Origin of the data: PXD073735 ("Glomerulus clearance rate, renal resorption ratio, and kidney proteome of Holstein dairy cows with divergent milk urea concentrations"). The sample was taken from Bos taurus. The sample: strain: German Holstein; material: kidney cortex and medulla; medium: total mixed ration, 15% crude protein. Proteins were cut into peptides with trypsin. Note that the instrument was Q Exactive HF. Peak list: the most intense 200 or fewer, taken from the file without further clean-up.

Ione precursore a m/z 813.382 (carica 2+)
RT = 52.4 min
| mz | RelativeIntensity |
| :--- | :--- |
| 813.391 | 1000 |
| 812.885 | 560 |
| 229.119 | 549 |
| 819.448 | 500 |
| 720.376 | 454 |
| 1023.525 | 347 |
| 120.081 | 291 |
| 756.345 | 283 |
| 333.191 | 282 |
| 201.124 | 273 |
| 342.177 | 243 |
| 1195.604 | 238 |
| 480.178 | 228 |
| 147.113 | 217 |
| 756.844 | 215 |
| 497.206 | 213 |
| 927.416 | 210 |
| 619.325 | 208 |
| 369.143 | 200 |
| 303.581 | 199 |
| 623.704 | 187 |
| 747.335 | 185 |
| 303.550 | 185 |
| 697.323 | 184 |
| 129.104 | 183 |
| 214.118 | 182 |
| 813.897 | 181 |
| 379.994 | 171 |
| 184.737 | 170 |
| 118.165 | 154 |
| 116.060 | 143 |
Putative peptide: IDSDGDGFVTTEELK
ID confidence: 0.99
Next best: none
Modifications: none | Elemental formula: C69H108N16O29 | Monoisotopic mass: 1624.7468 Da | Cleavages seen: 7 of 14 | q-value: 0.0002 | Protein's organism: Bos taurus | Observed mass: 1624.749 Da | Order not fixed by the main ion series: I1-D2, S3-D4, G5-D6, G7-F8, T11-L14
Interpreted peaks: 120.081: immonium F | 129.104: y_1-H2O | 147.113: y_1 | 201.124: a_2 | 229.119: b_2 | 619.325: y_5 | 720.376: y_6 | 819.448: y_7 | 1023.525: y_9 | 1195.604: y_11